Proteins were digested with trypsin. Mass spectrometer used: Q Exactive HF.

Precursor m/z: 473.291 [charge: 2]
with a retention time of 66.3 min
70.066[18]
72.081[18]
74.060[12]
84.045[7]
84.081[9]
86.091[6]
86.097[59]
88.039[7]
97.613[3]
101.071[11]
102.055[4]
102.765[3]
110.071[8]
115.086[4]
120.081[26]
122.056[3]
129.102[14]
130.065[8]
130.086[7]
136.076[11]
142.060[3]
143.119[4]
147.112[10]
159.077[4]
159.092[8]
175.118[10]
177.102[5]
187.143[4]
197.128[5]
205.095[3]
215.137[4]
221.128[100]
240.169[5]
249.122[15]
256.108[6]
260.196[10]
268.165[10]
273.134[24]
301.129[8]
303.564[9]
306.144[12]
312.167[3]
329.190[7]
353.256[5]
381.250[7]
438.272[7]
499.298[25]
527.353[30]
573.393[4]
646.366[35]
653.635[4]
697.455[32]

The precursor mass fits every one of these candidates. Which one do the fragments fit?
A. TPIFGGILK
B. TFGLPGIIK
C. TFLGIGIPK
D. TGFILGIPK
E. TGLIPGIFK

Result: B, TFGLPGIIK. b and y ions matched in the spectrum: 2 for A, 6 for B, 4 for C, 4 for D and 2 for E.

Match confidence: 0.99
Fragment matches: imm. P 70.066, a1 74.060, imm. K-NH3 84.081, imm. L/I 86.097, imm. F 120.081, y1-H2O 129.102, y1-NH3 130.086, y1 147.112, internal FG-CO 177.102, internal FG 205.095, a2 221.128, b2 249.122, y2 260.196, internal GLP 268.165, b3 306.144, internal LPGI 381.250, y5 527.353, y7 697.455